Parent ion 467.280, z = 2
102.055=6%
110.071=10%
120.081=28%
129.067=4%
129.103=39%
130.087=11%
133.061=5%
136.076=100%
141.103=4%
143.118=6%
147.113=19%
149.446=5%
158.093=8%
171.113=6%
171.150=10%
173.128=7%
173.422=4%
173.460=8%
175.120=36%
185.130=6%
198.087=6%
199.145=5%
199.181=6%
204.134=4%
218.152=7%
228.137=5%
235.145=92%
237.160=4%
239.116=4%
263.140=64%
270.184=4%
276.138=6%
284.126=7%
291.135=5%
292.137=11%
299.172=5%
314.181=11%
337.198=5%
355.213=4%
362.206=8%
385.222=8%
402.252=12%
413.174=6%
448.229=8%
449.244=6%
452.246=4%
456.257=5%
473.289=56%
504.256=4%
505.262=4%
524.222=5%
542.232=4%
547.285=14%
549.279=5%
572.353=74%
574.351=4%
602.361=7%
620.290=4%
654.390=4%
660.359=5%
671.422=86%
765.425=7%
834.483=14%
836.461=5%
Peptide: VYVVAAK(fo)R
Conf.: good, 90%
Other possibilities: none in contention
Intensity explained: 66% | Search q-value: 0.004 | Observed mass: 932.545 Da
Explained peaks:
102.055=6% ?
110.071=10% ?
120.081=28% ?
129.067=4% ?
129.103=39% ?
130.087=11% ?
133.061=5% ?
136.076=100% immonium Y
141.103=4% ?
143.118=6% internal-VA-28
147.113=19% ?
149.446=5% ?
158.093=8% y1-17
171.113=6% internal-VA
171.150=10% internal-VV-28
173.128=7% ?
173.422=4% ?
173.460=8% ?
175.120=36% y1
185.130=6% ?
198.087=6% ?
199.145=5% internal-VV
199.181=6% ?
204.134=4% ?
218.152=7% ?
228.137=5% internal-AK(fo)
235.145=92% a2
237.160=4% ?
239.116=4% ?
263.140=64% b2
270.184=4% internal-VVA
276.138=6% ?
284.126=7% ?
291.135=5% ?
292.137=11% ?
299.172=5% internal-AAK(fo)
314.181=11% y2-17
337.198=5% ?
355.213=4% ?
362.206=8% b3
385.222=8% y3-17
402.252=12% y3
413.174=6% ?
448.229=8% ?
449.244=6% ?
452.246=4% ?
456.257=5% y4-17
473.289=56% y4
504.256=4% ?
505.262=4% ?
524.222=5% ?
542.232=4% ?
547.285=14% ?
549.279=5% ?
572.353=74% y5
574.351=4% ?
602.361=7% ?
620.290=4% ?
654.390=4% y6-17
660.359=5% ?
671.422=86% y6
765.425=7% ?
834.483=14% y7
836.461=5% ?

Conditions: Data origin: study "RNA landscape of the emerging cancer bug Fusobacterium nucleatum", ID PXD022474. Species: Fusobacterium nucleatum subsp. nucleatum ATCC 23726. The sample: strain: ATCC 23726. Protein cleavage by trypsin. Instrument: Orbitrap Fusion; fragmentation: HCD.